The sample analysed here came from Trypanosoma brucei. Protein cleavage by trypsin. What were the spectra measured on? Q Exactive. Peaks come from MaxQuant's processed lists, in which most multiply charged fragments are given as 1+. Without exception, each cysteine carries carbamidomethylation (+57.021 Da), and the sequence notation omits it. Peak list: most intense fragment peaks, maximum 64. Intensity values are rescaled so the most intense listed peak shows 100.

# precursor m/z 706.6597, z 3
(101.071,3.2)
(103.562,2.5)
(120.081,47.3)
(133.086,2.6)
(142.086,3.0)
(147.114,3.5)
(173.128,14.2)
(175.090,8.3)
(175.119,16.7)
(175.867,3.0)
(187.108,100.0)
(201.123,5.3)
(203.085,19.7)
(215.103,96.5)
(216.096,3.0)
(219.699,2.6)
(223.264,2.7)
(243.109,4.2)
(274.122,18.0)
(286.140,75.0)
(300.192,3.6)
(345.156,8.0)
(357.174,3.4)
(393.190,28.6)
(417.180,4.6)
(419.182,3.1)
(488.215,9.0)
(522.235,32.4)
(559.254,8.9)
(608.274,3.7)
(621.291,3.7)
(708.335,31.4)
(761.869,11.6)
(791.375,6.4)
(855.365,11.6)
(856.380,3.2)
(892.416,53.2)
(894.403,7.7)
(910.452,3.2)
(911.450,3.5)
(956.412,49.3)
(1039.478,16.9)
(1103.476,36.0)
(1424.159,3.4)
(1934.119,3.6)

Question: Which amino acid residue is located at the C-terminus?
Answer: Arginine, symbol R.

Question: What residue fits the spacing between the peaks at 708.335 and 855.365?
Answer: The gap equals 147.030 and corresponds to methionine (M) with oxidation, which has a residue mass of 147.035.

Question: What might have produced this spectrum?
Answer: DVAMAALTNQFTM(+15.99)SVESMR (confidence 99%)

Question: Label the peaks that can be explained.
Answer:
m/z 175.119: y1
m/z 393.190: y3
m/z 522.235: y4
m/z 621.291: y5
m/z 708.335: y6
m/z 855.365: y7
m/z 956.412: y8
m/z 1103.476: y9
m/z 215.103: b2
m/z 286.140: b3
m/z 417.180: b4
m/z 488.215: b5
m/z 559.254: b6
m/z 791.375: y7-CH4SO
m/z 419.182: y7-H2O²⁺
m/z 892.416: y8-CH4SO
m/z 187.108: a2
m/z 175.090: int AM-CO
m/z 203.085: int AM
m/z 216.096: int TN
m/z 243.109: int NQ
m/z 274.122: int AMA
m/z 345.156: int AMAA
m/z 101.071: Q immonium
m/z 120.081: F immonium

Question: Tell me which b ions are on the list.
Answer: b2, b3, b4, b5 and b6.

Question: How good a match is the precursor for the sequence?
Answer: Against the calculated m/z of 706.6603, the error is -0.9 ppm.